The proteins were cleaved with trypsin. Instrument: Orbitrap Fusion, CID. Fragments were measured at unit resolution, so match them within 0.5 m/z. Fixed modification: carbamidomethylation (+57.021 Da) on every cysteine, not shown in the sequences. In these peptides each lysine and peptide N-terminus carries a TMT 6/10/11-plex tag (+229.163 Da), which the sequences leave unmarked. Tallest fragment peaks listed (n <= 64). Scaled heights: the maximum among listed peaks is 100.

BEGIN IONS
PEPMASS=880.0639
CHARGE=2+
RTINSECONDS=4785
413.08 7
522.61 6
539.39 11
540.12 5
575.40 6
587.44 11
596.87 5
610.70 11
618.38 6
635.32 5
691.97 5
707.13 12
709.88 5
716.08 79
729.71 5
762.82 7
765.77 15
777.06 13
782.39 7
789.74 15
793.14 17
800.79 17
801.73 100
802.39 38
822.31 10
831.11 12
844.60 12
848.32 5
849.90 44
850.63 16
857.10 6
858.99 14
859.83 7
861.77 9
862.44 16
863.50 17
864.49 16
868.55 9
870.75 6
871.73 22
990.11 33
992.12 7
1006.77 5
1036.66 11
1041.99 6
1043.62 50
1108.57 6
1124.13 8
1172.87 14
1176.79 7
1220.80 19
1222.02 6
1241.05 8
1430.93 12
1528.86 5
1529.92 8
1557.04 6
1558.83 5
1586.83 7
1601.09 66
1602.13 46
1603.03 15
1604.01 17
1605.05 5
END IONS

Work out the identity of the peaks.
y5 539.39, y7 1043.62, y8 1172.87, b1 587.44, b3 863.50, b4 1220.80, b6 1430.93, b6++ 716.08, b8++ 793.14, a8 1557.04

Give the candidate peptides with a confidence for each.
#1 KEFKPLPGR 0.95

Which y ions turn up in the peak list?
y5, y7 and y8.